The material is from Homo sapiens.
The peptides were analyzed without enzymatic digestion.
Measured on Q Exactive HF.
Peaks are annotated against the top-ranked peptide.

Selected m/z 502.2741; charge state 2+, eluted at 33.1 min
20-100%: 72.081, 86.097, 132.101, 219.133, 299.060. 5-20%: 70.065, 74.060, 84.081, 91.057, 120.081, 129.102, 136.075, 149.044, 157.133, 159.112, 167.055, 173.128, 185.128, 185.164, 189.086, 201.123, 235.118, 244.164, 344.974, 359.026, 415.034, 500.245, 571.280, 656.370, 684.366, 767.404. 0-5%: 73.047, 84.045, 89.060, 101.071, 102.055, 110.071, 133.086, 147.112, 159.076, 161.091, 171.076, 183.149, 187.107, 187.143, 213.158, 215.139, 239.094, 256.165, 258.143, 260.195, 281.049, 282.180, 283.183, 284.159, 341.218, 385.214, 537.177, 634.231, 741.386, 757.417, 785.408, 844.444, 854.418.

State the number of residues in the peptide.
The peptide is 9 residues long.

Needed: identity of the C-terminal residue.
The residue is leucine or isoleucine (L/I).

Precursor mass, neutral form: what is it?
Result 1002.534 Da; calc: (m/z − 1.00728) × 2.

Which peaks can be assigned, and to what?
y(1) 132.101
y(2) 219.133
b(3) 385.214
b(4) 500.245
b(5) 571.280
b(6) 684.366
b(7) 785.408
y(2)-H2O 201.123
b(7)-H2O 767.404
a(6) 656.370
a(7) 757.417
immonium T 74.060
immonium L/I 86.097

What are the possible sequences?
* RLDDALTSI [secure, 99%]